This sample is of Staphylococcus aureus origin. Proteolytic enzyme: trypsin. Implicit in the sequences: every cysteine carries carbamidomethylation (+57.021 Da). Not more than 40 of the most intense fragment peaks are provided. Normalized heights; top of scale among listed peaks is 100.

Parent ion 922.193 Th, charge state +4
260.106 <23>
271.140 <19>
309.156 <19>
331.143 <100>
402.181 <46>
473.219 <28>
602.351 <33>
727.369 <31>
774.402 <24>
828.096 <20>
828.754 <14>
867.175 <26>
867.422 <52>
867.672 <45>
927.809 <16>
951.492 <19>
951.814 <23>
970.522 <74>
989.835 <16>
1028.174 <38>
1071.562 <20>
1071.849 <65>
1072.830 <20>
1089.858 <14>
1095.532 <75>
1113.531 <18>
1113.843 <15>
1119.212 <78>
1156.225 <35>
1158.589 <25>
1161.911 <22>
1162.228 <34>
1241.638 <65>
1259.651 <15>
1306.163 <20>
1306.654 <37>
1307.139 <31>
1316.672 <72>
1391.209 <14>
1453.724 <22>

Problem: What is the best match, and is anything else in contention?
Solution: AMQAAMDDAGIEPKDVQYLNAHGTSTPVGDLNEVK [0.99]

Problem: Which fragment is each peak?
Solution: 260.106 = internal-MQ | 271.140 = internal-QAA | 331.143 = b3 | 402.181 = b4 | 473.219 = b5 | 602.351 = y5 | 727.369 = y14++ | 774.402 = y7 | 828.096 = y23+++ | 927.809 = y26+++ | 951.492 = y27+++ | 970.522 = y9 | 989.835 = y28+++ | 1028.174 = y29+++ | 1071.562 = y10 | 1071.849 = y30+++ | 1095.532 = y31+++ | 1119.212 = y32+++ | 1158.589 = y11 | 1161.911 = y33+++ | 1241.638 = y23++ | 1259.651 = y12 | 1306.163 = y24++ | 1306.654 = y24++ isotope | 1316.672 = y13 | 1391.209 = y26++ | 1453.724 = y14

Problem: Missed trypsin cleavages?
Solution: 1 left uncut: after K14.